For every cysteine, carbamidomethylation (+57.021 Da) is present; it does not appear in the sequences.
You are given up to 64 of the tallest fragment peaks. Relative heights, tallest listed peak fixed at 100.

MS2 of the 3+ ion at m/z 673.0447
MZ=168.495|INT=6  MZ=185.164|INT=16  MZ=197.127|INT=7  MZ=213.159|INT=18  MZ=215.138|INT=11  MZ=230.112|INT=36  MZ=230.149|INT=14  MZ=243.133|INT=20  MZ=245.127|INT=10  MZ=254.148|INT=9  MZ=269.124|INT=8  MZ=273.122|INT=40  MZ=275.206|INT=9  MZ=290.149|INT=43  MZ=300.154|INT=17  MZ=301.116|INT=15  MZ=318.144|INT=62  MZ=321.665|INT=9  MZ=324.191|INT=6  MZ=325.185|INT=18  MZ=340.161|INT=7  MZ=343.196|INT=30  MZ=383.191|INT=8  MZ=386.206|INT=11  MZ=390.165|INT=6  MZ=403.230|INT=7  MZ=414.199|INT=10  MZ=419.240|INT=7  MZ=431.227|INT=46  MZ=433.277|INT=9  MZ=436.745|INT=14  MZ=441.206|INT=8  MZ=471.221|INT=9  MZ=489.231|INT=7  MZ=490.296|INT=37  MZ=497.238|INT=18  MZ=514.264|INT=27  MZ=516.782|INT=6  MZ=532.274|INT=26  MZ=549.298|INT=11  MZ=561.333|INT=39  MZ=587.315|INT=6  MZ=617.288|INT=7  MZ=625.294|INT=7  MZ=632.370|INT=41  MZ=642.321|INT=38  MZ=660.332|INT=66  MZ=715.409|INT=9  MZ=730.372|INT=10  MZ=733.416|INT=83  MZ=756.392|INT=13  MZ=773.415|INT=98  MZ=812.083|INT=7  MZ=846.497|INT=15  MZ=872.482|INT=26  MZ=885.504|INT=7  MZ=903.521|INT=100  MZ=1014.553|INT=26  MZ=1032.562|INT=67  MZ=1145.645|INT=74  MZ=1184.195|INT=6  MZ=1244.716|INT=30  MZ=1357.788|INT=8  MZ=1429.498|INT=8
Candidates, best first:
1. (+26.02)-QYLTQIVIEGITAAGGTKK	90%
Modified residues: an acetaldehyde adduct on the N-terminus | Error: -6.6 ppm | Protein's organism: Flavobacterium johnsoniae | Order taken from the database: Q1-Y2, G16-T17
Ions assigned: {"int IV-CO": 185.164, "int LT-H2O": 197.127, "int IV": 213.159, "int LT": 215.138, "int TQ": 230.112, "int TK": 230.149, "int IE": 243.133, "y(2)": 275.206, "a(2)": 290.149, "int IEG": 300.154, "b(2)-NH3": 301.116, "b(2)": 318.144, "int LTQ-H2O": 325.185, "int LTQ": 343.196, "a(3)": 403.230, "b(3)-NH3": 414.199, "b(3)": 431.227, "y(4)": 433.277, "y(5)": 490.296, "b(4)-H2O": 514.264, "y(11)^2": 516.782, "b(4)": 532.274, "y(6)": 561.333, "y(7)": 632.370, "b(5)-H2O": 642.321, "b(5)": 660.332, "y(8)-H2O": 715.409, "y(8)": 733.416, "b(6)-NH3": 756.392, "b(6)": 773.415, "y(9)": 846.497, "b(7)": 872.482, "y(10)-H2O": 885.504, "y(10)": 903.521, "y(11)-H2O": 1014.553, "y(11)": 1032.562, "y(12)": 1145.645, "y(13)": 1244.716, "y(14)": 1357.788}

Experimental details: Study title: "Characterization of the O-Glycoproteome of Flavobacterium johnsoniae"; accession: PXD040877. The sample was sourced from Flavobacterium johnsoniae UW101. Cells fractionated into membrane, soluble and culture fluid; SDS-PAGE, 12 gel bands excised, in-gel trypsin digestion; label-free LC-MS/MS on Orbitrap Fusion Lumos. The sample: strain: UW101; material: soluble fraction; extract: SDS-PAGE gel bands, trypsin digest. For digestion, trypsin was used. Mass spectrometer: Orbitrap Fusion Lumos.